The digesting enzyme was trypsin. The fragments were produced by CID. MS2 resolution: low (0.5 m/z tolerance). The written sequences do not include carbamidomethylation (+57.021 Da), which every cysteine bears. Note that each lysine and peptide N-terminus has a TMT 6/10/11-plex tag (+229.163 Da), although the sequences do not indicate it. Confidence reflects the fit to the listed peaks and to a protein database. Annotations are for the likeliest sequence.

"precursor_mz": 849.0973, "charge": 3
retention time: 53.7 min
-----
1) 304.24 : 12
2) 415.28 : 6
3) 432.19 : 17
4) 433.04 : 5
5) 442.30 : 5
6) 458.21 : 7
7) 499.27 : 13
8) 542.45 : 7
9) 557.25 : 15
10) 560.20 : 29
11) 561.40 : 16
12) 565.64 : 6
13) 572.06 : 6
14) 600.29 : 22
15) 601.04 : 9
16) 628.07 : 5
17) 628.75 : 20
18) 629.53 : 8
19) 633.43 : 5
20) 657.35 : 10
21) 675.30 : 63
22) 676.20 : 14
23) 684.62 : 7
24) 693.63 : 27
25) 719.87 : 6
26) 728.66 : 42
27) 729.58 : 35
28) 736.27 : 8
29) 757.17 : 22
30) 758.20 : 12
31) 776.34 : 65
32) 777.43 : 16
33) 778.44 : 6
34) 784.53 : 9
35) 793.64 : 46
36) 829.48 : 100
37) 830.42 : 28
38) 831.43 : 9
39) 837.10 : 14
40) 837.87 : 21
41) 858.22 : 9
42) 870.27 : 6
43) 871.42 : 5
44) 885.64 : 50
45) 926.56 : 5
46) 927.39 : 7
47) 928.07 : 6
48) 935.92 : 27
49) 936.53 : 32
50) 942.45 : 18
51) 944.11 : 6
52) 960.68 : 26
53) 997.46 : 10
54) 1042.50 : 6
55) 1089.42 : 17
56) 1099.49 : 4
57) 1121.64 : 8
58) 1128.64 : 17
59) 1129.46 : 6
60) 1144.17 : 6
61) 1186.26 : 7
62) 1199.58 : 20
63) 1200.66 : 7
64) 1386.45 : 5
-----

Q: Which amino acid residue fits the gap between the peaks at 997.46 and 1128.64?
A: The two peaks differ by 131.18; this matches methionine (M), residue mass 131.04.

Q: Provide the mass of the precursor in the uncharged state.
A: Result 2544.270 Da; calc: (m/z − 1.00728) × 3.

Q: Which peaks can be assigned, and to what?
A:
y2 +ER	304.24
y3 +Q	432.19
y4 +Q	560.20
y5 +D	675.30
y6 +T	776.34
y9 +ELA	1089.42
b2 +VL	442.30
b4 +SQ	657.35
b6 +AT	829.48
b7 +P	926.56
b8 +A	997.46
b8++	499.27
b9 +M	1128.64
b10 +A	1199.58
b10++	600.29
b11++ +G	628.75
b12++ +E	693.63
b13++ +A	728.66
b14++ +E	793.64
b16++ +LA	885.64
b20++	1121.64
b21++ +E	1186.26
y8-H2O	942.45
b13-H2O++	719.87
b14-H2O++	784.53
b17++ or y18-H2O++	935.92
y3 M+1	433.04
y5 M+1	676.20
y6 M+1	777.43
b6 M+1	830.42
b9 M+1	1129.46
b10 M+1	1200.66

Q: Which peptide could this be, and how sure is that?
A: VLSQATPAMAGEAELATDQQER - confident

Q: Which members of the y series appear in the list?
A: y2, y3, y4, y5, y6 and y9.

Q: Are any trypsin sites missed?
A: None were missed.